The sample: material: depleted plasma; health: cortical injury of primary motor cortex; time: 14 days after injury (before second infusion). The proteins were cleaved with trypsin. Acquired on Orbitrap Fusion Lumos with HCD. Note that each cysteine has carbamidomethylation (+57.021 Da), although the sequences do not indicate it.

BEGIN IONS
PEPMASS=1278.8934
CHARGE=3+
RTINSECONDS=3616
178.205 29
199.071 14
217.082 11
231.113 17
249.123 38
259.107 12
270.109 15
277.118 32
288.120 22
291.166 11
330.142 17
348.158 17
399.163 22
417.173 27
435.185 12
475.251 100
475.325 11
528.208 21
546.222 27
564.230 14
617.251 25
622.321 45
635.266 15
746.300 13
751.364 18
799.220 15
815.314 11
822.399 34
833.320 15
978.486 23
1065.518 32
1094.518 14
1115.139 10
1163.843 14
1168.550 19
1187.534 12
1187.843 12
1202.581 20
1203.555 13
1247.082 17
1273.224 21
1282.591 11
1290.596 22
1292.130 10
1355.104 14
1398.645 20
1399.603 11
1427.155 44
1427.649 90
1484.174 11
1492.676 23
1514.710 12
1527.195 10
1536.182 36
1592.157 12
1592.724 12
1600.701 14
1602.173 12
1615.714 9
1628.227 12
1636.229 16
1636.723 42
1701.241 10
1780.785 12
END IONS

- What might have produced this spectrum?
  EFASEAESMGSESGTFTNTKETSSHHSGVAEFPSSGK, probability 99%

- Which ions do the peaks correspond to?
  - 291.166: y3
- 475.251: y5
- 622.321: y6
- 751.364: y7
- 822.399: y8
- 978.486: y10
- 1065.518: y11
- 1202.581: y12
- 1094.518: y21^2
- 1247.082: y24^2
- 1290.596: y25^2
- 1355.104: y26^2
- 1398.645: y27^2
- 1427.155: y28^2
- 1492.676: y29^2
- 1536.182: y30^2
- 1600.701: y31^2
- 1636.229: y32^2
- 277.118: b2
- 348.158: b3
- 435.185: b4
- 564.230: b5
- 635.266: b6
- 1484.174: y29-NH3^2
- 1527.195: y30-H2O^2
- 259.107: b2-H2O
- 330.142: b3-H2O
- 417.173: b4-H2O
- 546.222: b5-H2O
- 617.251: b6-H2O
- 746.300: b7-H2O
- 833.320: b8-H2O
- 249.123: a2
- 1273.224: p-NH3^3
- 199.071: int SE-H2O
- 217.082: int SE
- 270.109: int ASE-H2O
- 288.120: int ASE
- 1427.649: y28^2+i
- 1636.723: y32^2+i

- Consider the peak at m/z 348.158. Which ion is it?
  The signal at m/z 348.158 is annotated b3: the first 3 residues (EFA), charge 1+.

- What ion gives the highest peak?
  The ion y5 gives the peak at m/z 475.251; it corresponds to the last 5 residues (PSSGK), charge 1+.